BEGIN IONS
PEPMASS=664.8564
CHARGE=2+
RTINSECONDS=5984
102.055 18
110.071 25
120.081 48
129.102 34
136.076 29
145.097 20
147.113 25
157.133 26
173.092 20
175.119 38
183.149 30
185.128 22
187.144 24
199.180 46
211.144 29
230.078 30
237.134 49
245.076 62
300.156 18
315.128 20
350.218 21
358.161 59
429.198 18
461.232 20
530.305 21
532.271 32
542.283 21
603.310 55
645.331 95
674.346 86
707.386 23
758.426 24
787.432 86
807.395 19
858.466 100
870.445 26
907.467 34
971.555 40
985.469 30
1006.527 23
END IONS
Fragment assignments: 102.06 [a1], 129.10 [y1-H2O], 147.11 [y1], 157.13 [int LA-CO], 185.13 [int LA], 245.08 [b2], 315.13 [int ANE], 358.16 [b3], 461.23 [y4], 532.27 [y5], 542.28 [b5], 603.31 [y6], 674.35 [y7], 787.43 [y8], 858.47 [y9], 971.56 [y10]
ID: EDLLALAAAANEK
How sure: firm
Modifications: none
Calculated mass: 1327.6983 Da
Matched intensity: 49%
Backbone bonds with an ion: 9 of 12
Neutral mass: 1327.698 Da
Order not shown by the fragments: E1-D2, A10-E12

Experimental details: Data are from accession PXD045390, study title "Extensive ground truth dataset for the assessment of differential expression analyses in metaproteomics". Protein digestion was performed with trypsin. The instrument in this experiment was Orbitrap Exploris 480; ions were fragmented by HCD.